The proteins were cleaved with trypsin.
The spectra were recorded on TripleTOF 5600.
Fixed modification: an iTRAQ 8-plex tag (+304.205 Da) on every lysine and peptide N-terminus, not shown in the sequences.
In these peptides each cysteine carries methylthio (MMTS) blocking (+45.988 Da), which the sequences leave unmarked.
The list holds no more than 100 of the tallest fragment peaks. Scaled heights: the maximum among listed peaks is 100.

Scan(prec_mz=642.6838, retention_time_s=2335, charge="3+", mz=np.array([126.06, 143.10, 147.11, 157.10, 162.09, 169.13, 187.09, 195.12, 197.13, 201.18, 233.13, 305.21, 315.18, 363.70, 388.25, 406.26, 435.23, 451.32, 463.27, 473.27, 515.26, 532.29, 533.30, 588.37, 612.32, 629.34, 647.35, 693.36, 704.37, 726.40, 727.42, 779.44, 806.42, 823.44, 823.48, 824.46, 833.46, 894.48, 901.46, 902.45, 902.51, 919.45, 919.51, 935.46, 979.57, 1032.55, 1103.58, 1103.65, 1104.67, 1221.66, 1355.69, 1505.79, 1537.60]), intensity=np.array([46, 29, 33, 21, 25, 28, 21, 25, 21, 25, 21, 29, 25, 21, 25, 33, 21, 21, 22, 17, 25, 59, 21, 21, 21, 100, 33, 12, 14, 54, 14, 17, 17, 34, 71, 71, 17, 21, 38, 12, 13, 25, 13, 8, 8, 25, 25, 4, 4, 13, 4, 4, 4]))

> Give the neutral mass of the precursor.
From (m/z − 1.00728) × 3 we get 1925.030 Da.

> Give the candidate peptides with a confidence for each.
* TGPSGQSLAPPPPPYR (0.99)

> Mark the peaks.
ion	m/z
cleaved tag	305.21
y5(2+)	315.18
y6(2+)	363.70
b1	406.26
y3	435.23
b2	463.27
y4-17	515.26
y4	532.29
y5-17	612.32
y5	629.34
b5	704.37
y6	726.40
y7-17	806.42
y7	823.44
y8	894.48
b7-18	901.46
b7-17	902.45
b8	1032.55
b9	1103.58